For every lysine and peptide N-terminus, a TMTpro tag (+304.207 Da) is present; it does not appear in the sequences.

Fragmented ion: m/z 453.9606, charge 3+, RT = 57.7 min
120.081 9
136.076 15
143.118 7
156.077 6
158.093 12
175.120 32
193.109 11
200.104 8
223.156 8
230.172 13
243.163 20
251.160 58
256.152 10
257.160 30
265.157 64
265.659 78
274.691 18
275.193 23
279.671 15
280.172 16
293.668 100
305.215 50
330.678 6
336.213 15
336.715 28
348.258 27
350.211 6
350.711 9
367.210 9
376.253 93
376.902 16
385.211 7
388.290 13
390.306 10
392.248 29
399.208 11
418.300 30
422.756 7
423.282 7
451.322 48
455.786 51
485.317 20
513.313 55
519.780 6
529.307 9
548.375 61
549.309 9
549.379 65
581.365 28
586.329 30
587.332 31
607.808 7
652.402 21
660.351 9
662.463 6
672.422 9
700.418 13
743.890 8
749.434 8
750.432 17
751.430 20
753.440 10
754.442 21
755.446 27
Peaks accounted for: 451.322 is y1, 548.375 is y2, 274.691 is y2++, 392.248 is b1, 529.307 is b2, 265.157 is b2++, 586.329 is b3, 293.668 is b3++, 350.211 is b4++, 256.152 is b2-H2O++, 305.215 is intact tag
ID: SHGLLPK (95%)
Modified residues: only the fixed ones
Elemental formula: C50[13C]14H108N12[15N]4O15
Precursor error: +5.0 ppm
Intensity explained: 28%
Bond coverage: 6 of 6
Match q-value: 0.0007
Protein's organism: Mus musculus
Neutral mass: 1358.860 Da
Order taken from the database: none

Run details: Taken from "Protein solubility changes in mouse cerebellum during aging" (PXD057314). Organism: Mus musculus. The sample: run type: fraction series; material: cerebellum; fraction: 20. Protein cleavage by trypsin. MS/MS on Orbitrap Exploris 480, fragmentation by HCD.